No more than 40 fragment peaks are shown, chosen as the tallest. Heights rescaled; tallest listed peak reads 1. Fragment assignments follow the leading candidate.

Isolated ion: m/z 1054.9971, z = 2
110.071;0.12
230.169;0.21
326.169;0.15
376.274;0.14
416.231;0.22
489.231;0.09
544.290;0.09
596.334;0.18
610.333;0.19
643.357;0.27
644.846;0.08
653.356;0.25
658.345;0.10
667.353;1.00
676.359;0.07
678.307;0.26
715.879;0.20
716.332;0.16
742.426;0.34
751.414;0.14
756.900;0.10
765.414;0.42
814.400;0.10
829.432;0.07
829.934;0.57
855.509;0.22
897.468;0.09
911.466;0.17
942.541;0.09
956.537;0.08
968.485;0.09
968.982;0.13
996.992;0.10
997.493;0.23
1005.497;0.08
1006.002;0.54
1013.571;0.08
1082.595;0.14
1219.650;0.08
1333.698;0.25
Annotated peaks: 678.307 y6+; 416.231 b2+ +[+229.1629]-AD; 544.290 b4+ +AG; 643.357 b5+ +V; 742.426 b6+ +V; 855.509 b7+ +I; 942.541 b8+ +S; 1013.571 b9+ +A; 814.400 b14++; 1082.595 b10-H3PO4+; 1219.650 b11-H3PO4+; 610.333 b11-H3PO4++; 1333.698 b12-H3PO4+; 667.353 b12-H3PO4++; 715.879 b13-H3PO4++; 765.414 b14-H3PO4++; 829.934 b15-H3PO4++; 911.466 b16-H3PO4++; 968.485 b17-H3PO4++; 1006.002 precursor-H3PO4++; 326.169 int. PVE; 489.231 int. PVEY; 110.071 Imm-H; 230.169 cleaved tag; 968.982 b17-H3PO4++ 13C
First choice: [+229.1629]-ADAGVVISAS[+79.9663]HNPVEYNG
Match confidence: 99%
Could also be: none found
Modified residues: a TMT 6/10/11-plex tag on the N-terminus and phosphorylation on S10; Theoretical neutral mass: 2107.9779 Da; Explained intensity: 76%; Bond coverage: 9 of 17; Protein: Phosphoglucosamine mutase (glmM, Q97LS0); Taxon: Clostridium acetobutylicum; Precursor neutral mass: 2107.980 Da; Specificity: one end was not made by the enzyme; Residues the ladder does not order: A1-D2, A3-G4, S10-N12, P13-V14, E15-G18

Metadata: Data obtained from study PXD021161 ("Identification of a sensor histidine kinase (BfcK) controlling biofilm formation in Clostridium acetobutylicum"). Material from Clostridium acetobutylicum was analysed. Conditions of this sample: medium: P2 fermentation medium. Proteins were subjected to digestion with trypsin. The fragmentation method was HCD, and the measurements were made on Q Exactive.